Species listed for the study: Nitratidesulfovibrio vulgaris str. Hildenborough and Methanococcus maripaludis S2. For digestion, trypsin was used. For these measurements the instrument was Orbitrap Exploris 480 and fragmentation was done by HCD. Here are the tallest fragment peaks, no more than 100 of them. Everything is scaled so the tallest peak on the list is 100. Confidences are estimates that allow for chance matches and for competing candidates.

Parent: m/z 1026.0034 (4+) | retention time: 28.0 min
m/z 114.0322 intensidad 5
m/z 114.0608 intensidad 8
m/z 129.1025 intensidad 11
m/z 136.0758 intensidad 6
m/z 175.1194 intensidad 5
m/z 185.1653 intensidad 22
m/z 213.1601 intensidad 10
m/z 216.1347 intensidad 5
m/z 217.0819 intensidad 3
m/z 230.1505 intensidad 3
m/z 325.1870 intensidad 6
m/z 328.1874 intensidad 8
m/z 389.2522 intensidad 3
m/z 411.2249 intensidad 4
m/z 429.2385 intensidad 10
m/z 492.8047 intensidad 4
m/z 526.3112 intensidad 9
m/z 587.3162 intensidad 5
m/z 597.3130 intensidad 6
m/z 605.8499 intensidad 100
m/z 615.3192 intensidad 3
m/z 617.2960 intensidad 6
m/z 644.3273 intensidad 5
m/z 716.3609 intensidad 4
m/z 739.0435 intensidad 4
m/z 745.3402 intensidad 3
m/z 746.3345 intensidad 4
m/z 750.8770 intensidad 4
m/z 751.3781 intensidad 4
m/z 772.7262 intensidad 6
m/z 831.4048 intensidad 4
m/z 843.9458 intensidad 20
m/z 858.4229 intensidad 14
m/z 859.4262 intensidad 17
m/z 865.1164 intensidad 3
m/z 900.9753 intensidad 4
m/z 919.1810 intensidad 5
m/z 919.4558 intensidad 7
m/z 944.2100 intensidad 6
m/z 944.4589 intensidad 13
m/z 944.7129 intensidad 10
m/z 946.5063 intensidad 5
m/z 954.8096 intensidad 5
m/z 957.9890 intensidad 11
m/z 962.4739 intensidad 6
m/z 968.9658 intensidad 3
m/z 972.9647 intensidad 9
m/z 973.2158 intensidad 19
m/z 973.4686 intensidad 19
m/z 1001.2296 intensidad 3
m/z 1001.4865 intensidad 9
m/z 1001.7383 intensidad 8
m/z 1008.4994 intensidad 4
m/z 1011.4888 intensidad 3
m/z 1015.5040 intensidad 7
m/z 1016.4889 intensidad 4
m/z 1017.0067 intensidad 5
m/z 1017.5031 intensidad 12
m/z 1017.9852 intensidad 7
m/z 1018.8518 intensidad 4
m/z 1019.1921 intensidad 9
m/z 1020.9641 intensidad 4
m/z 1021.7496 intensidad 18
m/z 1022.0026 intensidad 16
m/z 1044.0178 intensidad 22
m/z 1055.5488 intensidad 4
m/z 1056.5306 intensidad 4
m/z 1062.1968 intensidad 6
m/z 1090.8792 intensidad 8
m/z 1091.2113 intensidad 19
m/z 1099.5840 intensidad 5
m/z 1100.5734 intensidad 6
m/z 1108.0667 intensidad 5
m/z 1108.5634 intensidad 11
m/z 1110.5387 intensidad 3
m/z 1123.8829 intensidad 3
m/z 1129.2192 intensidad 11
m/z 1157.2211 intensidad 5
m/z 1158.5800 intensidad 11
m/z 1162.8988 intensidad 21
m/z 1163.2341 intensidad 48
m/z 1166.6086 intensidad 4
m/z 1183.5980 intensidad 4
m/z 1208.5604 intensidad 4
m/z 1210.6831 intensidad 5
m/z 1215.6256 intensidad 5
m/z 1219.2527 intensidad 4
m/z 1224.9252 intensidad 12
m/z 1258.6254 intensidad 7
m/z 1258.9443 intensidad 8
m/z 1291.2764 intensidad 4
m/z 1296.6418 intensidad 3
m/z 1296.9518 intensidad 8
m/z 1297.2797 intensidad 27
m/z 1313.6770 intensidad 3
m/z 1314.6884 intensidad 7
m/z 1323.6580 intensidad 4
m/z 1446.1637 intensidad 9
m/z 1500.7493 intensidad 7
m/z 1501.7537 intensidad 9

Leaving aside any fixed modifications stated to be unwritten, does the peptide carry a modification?
The answer is no.

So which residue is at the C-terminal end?
Arginine, R.

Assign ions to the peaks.
y1 at 175.1194; y8^2 at 492.8047; y10 at 1210.6831; y10^2 at 605.8499; y14^2 at 843.9458; y15^2 at 900.9753; y16^2 at 957.9890; y17^2 at 1015.5040; y18^2 at 1044.0178; y19^2 at 1108.0667; y19^3 at 739.0435; y20^2 at 1158.5800; y20^3 at 772.7262; y22^2 at 1296.6418; y26^3 at 1018.8518; y28^3 at 1090.8792; y29^3 at 1129.2192; y30^3 at 1162.8988; y31^3 at 1224.9252; y32^3 at 1258.6254; y32^4 at 944.2100; y33^3 at 1296.9518; y33^4 at 972.9647; b2 at 213.1601; b3 at 328.1874; b4 at 429.2385; b5 at 615.3192; b6 at 716.3609; b25^2 at 1446.1637; b4-H2O at 411.2249; b5-H2O at 597.3130; b13-H2O^2 at 746.3345; a2 at 185.1653; a5 at 587.3162; p-NH3^4 at 1021.7496; int(DT) at 217.0819; int(TK) at 230.1505; immonium Y at 136.0758; y32^4 isotope at 944.4589; y32^4 2nd isotope at 944.7129; y33^4 isotope at 973.2158; y33^4 2nd isotope at 973.4686; y26^3 isotope at 1019.1921; p-NH3^4 isotope at 1022.0026; y28^3 isotope at 1091.2113; y19^2 isotope at 1108.5634; y30^3 isotope at 1163.2341; y33^3 isotope at 1297.2797

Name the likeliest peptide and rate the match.
VIDTWTDSEGNKYYITKGDNNPTYDPELIRAEQVR (confident, 99%)
Further peaks fit a co-eluting peptide: DVSKADEIPVQYEVGEGGTTDATAIHLTR [z=3] - y3 at 389.2522; y4 at 526.3112; b7 at 745.3402; b8 at 858.4229; y13 at 1313.6770